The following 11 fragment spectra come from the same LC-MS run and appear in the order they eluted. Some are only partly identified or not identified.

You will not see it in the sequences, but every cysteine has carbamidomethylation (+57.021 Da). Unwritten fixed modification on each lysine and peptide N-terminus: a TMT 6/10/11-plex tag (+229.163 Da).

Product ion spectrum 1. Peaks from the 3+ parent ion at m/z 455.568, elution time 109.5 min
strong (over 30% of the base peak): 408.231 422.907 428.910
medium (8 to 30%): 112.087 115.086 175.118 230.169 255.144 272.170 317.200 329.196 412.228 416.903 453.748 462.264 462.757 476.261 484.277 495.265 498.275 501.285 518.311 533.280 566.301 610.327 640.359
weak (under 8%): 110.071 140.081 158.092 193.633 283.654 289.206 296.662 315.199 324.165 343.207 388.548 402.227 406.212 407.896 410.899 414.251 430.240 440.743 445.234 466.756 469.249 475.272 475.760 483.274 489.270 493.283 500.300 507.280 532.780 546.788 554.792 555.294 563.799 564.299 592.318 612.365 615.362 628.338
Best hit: SPSRPTS(ph)APR (60%); SPSRPT(ph)SAPR (35%)
Same sequence; the site is what is uncertain.
Neutral mass: 1363.682 Da
Peak assignments for the leading candidate: precursor-H3PO4+++ at 422.91; b4++ at 329.20; b1+ at 317.20; y1+ at 175.12; b7-H3PO4++ at 462.76; b4-NH3+ at 640.36; y2-NH3+ at 255.14; R-NH3 immonium at 112.09; y6-H3PO4+ at 610.33; intact tag at 230.17; b8-H3PO4++ at 498.28; b3+ at 501.29; y4-H3PO4+ at 412.23; y2+ at 272.17; y3+ at 343.21; y1-NH3+ at 158.09; y9-H3PO4++ at 475.76; b3-H2O+ at 483.27; b2+ at 414.25; a1+ at 289.21

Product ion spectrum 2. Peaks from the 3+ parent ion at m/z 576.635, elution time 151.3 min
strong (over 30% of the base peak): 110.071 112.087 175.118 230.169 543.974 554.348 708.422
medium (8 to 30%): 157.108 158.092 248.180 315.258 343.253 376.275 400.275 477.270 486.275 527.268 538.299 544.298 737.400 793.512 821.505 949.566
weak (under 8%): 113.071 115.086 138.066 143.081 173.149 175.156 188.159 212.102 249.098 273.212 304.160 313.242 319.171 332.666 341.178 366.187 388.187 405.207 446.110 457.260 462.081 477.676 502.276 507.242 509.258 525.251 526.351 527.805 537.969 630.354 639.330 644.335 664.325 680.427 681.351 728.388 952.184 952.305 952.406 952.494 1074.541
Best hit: LGPGPGLQHSGS(ph)RR (75%); LGPGPGLQHS(ph)GSRR (20%)
Same sequence; the site is what is uncertain.
Neutral mass: 1726.883 Da
Peak assignments for the leading candidate: intact tag at 230.17; y1+ at 175.12; b6+ at 708.42; b4+ at 554.35; H immonium at 110.07; precursor-H3PO4+++ at 543.97; R-NH3 immonium at 112.09; b1+ at 343.25; a7+ at 793.51; b2+ at 400.28; y5-H3PO4+ at 544.30; a1+ at 315.26; b7+ at 821.51; b8+ at 949.57; y1-H2O+ at 157.11; y1-NH3+ at 158.09; y6-H3PO4+ at 681.35; y13-H3PO4++ at 644.34; y4-H3PO4+ at 457.26; a6+ at 680.43; y6-H3PO4++ at 341.18; y7-H3PO4++ at 405.21; int(GPG) at 212.10; a4+ at 526.35

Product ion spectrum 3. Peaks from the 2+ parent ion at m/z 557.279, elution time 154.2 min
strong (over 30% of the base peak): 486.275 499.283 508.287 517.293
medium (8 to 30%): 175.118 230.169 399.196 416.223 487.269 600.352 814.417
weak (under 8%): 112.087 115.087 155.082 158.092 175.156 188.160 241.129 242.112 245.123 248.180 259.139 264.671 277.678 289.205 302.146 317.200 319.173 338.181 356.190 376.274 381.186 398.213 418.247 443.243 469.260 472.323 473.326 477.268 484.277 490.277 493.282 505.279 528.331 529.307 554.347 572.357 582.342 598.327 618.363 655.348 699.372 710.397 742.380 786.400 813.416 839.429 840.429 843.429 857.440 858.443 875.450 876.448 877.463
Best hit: STS(ph)IPGSR (98%)
Share of listed intensity explained: 46%
Cleavages seen: 6 of 7
Neutral mass: 1112.543 Da
Peak assignments: precursor-H3PO4++ at 508.29; y4+ at 416.22; intact tag at 230.17; b3-H3PO4+ at 487.27; y4-NH3+ at 399.20; b4-H3PO4+ at 600.35; y1+ at 175.12; y5+ at 529.31; b1+ at 317.20; y1-NH3+ at 158.09; R-NH3 immonium at 112.09; int(PG) at 155.08; int(PGS) at 242.11; b2+ at 418.25; y2-NH3+ at 245.12; a1+ at 289.21; y6-H3PO4+ at 598.33; y7-H3PO4+ at 699.37; y4-H2O+ at 398.21; y3-NH3+ at 302.15; y3+ at 319.17

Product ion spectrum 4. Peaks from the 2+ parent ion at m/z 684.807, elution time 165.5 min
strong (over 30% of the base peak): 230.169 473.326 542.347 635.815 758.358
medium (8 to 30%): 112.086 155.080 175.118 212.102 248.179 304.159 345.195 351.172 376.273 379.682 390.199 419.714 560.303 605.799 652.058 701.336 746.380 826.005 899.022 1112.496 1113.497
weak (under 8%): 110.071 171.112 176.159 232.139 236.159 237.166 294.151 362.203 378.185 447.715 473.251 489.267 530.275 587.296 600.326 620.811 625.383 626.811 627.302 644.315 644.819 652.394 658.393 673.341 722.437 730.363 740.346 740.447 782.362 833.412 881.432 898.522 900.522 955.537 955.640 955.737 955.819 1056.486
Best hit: CVAWSHS(ph)GR (95%)
Share of listed intensity explained: 32%
Cleavages seen: 7 of 8
Neutral mass: 1367.599 Da
Peak assignments: precursor-H3PO4++ at 635.82; intact tag at 230.17; y1+ at 175.12; b1+ at 390.20; b3+ at 560.30; b4+ at 746.38; R-NH3 immonium at 112.09; y8-H3PO4+ at 881.43; b5+ at 833.41; H immonium at 110.07; b2+ at 489.27; y7-H3PO4+ at 782.36; a1+ at 362.20; y2+ at 232.14

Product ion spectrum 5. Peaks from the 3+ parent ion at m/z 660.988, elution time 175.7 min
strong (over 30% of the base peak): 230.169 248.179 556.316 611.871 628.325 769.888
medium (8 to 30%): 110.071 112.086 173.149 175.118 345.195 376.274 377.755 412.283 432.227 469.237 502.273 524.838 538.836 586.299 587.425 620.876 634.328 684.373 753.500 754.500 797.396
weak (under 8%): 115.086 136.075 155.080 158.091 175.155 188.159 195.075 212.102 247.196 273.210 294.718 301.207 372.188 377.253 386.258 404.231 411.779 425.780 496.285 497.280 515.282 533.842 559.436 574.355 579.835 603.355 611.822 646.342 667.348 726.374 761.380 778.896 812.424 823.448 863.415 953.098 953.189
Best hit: DSPGPNT(ph)YRQPGGIGR (99%)
Share of listed intensity explained: 44%
Cleavages seen: 8 of 15
Neutral mass: 1979.942 Da
Peak assignments: precursor-H3PO4+++ at 628.33; intact tag at 230.17; y6+ at 556.32; y1+ at 175.12; b4+ at 586.30; b1+ at 345.20; b6+ at 797.40; y9++ at 502.27; b2+ at 432.23; y7+ at 684.37; R-NH3 immonium at 112.09; y8-NH3+ at 823.45; y14-H3PO4++ at 726.37; y1-NH3+ at 158.09; a2+ at 404.23; Y immonium at 136.08; int(PGG) at 212.10; y7-NH3+ at 667.35

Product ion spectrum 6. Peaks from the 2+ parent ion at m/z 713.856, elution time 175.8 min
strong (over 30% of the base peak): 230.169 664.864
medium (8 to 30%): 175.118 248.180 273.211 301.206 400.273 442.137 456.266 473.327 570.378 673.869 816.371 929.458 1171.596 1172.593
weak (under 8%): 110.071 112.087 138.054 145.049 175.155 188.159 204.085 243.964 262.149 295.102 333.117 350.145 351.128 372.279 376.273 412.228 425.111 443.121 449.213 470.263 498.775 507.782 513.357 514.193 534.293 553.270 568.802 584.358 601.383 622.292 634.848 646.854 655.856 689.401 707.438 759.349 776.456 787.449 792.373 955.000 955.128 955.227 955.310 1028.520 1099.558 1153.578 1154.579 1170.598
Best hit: AVLGHS(ph)YGASR (99%)
Share of listed intensity explained: 57%
Cleavages seen: 8 of 10
Neutral mass: 1425.697 Da
Peak assignments: precursor-H3PO4++ at 664.86; intact tag at 230.17; b1+ at 301.21; b2+ at 400.27; y8-H3PO4+ at 816.37; y1+ at 175.12; b4+ at 570.38; y9-H3PO4+ at 929.46; a1+ at 273.21; H immonium at 110.07; y10-H3PO4+ at 1028.52; b8-H3PO4++ at 498.78; b3+ at 513.36; y6-H3PO4+ at 622.29; y5+ at 553.27; y7-H3PO4+ at 759.35; b9-H3PO4++ at 534.29; a2+ at 372.28; b7-H3PO4++ at 470.26; b6-H3PO4+ at 776.46; R-NH3 immonium at 112.09; b5+ at 707.44; y2+ at 262.15

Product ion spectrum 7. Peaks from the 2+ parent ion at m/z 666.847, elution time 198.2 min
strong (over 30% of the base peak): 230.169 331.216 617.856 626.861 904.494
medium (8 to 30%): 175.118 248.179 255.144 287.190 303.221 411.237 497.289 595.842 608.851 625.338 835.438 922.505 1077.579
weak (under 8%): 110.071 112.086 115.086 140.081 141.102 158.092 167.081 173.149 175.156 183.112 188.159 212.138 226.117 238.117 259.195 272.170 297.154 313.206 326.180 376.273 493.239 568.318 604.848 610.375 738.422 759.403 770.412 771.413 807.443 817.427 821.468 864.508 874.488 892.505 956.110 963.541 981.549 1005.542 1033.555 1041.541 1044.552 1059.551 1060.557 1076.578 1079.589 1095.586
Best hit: TPS(ph)LGPGAAPR (95%)
Share of listed intensity explained: 57%
Cleavages seen: 6 of 10
Neutral mass: 1331.679 Da
Peak assignments: precursor-H3PO4++ at 617.86; y10-H3PO4+ at 904.49; intact tag at 230.17; b1+ at 331.22; a1+ at 303.22; y2-NH3+ at 255.14; y7+ at 625.34; b3-H3PO4+ at 497.29; y1+ at 175.12; y8+ at 738.42; y6+ at 568.32; b8-H3PO4+ at 892.51; y2+ at 272.17; b4-H3PO4+ at 610.38; y3-NH3+ at 326.18; b9-H3PO4+ at 963.54; y9-H3PO4+ at 807.44; int(PGAA) at 297.15; b7-H3PO4+ at 821.47; int(PGA) at 226.12; R-NH3 immonium at 112.09; y1-NH3+ at 158.09

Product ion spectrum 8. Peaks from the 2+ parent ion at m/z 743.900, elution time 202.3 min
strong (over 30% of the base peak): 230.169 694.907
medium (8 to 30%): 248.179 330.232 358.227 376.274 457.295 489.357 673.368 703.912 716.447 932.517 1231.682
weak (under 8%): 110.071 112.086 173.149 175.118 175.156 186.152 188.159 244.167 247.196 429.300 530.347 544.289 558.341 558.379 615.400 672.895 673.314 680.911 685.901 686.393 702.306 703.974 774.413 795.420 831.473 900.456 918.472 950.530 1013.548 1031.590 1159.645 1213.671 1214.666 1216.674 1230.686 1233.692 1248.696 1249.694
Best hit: QVTDTGS(ph)LK (99%)
Share of listed intensity explained: 69%
Cleavages seen: 7 of 8
Neutral mass: 1485.785 Da
Peak assignments: precursor-H3PO4++ at 694.91; intact tag at 230.17; b1+ at 358.23; b4+ at 673.37; y5-H3PO4+ at 716.45; y1+ at 376.27; b2+ at 457.30; y7-H3PO4+ at 932.52; a1+ at 330.23; y2+ at 489.36; y8-H3PO4+ at 1031.59; b7-H3PO4+ at 900.46; b3+ at 558.34; y4-H3PO4+ at 615.40; a2+ at 429.30; y6-H3PO4+ at 831.47; b5+ at 774.41; b8-H3PO4+ at 1013.55; y3-H3PO4+ at 558.38; a3+ at 530.35

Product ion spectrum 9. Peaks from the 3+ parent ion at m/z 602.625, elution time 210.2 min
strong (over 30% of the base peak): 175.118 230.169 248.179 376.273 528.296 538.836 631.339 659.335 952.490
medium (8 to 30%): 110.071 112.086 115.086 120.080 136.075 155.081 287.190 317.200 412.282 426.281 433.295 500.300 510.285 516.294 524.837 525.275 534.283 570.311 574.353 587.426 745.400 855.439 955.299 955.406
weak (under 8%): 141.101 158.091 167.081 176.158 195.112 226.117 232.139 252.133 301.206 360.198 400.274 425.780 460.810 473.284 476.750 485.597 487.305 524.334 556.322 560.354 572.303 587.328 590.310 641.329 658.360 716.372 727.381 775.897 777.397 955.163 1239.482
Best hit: GPGSMPPGAS(ph)GQLQGR (99%)
Share of listed intensity explained: 49%
Cleavages seen: 8 of 15
Neutral mass: 1804.853 Da
Peak assignments: intact tag at 230.17; b4+ at 528.30; y1+ at 175.12; b5+ at 659.34; a5+ at 631.34; y10-H3PO4+ at 952.49; a4+ at 500.30; y9-H3PO4+ at 855.44; y11-H3PO4++ at 525.28; R-NH3 immonium at 112.09; b4-H2O+ at 510.29; b1+ at 287.19; int(PPG) at 252.13; b5-H2O+ at 641.33; y1-NH3+ at 158.09; y10-H3PO4++ at 476.75; y7-H3PO4+ at 727.38; y6+ at 658.36; int(PGA) at 226.12; y4+ at 473.28; y3+ at 360.20; y2+ at 232.14

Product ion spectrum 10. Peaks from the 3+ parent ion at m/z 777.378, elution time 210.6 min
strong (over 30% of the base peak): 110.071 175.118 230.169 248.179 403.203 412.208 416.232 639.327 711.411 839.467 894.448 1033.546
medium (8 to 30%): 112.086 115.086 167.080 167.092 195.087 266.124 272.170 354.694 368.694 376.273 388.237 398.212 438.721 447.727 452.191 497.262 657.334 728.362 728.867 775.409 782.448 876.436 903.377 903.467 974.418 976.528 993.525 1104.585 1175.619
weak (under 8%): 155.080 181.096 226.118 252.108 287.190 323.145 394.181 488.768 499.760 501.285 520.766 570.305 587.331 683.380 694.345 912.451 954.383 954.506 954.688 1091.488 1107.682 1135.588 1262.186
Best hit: GEPGS(ph)PSAVAAGHGAPM(ox)LATAR (95%); GEPGSPS(ph)AVAAGHGAPM(ox)LATAR (5%)
Same sequence; the site is what is uncertain.
Share of listed intensity explained: 63%
Cleavages seen: 8 of 21
Neutral mass: 2329.112 Da
Peak assignments for the leading candidate: H immonium at 110.07; y9-CH4SO+ at 839.47; b2+ at 416.23; y7-CH4SO+ at 711.41; b5-H3PO4+ at 639.33; intact tag at 230.17; y1+ at 175.12; y11-CH4SO+ at 1033.55; b8-H3PO4+ at 894.45; y12-CH4SO+ at 1104.59; y8-CH4SO+ at 782.45; y9+ at 903.47; y13-CH4SO+ at 1175.62; y7+ at 775.41; a2+ at 388.24; R-NH3 immonium at 112.09; y10-CH4SO+ at 976.53; b7-H2O+ at 903.38; b8-H2O+ at 974.42; int(AGH) at 266.12; b11-H3PO4+ at 1135.59; y10-CH4SO++ at 488.77; b1+ at 287.19; b4+ at 570.31; int(AGHG) at 323.15; int(GHG) at 252.11; y10++ at 520.77; b9+ at 1091.49; int(GAP) at 226.12

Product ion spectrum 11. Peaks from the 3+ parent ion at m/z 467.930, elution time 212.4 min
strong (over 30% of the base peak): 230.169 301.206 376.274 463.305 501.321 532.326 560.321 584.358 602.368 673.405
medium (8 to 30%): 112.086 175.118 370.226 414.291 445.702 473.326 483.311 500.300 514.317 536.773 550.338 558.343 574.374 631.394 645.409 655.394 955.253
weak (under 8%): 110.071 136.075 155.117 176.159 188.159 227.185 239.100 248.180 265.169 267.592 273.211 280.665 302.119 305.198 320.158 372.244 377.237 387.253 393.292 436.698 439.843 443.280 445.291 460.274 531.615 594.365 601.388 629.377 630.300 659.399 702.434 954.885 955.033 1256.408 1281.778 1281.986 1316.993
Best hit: ALSTAVS(ph)SK (98%)
Share of listed intensity explained: 64%
Cleavages seen: 8 of 8
Neutral mass: 1400.768 Da
Peak assignments: intact tag at 230.17; b4-H2O+ at 584.36; b4+ at 602.37; y1+ at 376.27; b5+ at 673.41; y3-H3PO4+ at 532.33; b3+ at 501.32; y2+ at 463.31; b1+ at 301.21; b2+ at 414.29; y4-H3PO4+ at 631.39; b5-H2O+ at 655.39; a3+ at 473.33; b3-H2O+ at 483.31; a4+ at 574.37; a5+ at 645.41; y3+ at 630.30; a1+ at 273.21; y5-H3PO4+ at 702.43; y2-H2O+ at 445.29

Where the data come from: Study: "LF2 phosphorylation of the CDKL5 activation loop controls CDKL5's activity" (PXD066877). Sample organism: Chlamydomonas reinhardtii. Recorded for this sample: method: TMT 6-plex, Q Exactive Plus. The protease here was trypsin. Fragmentation method: HCD.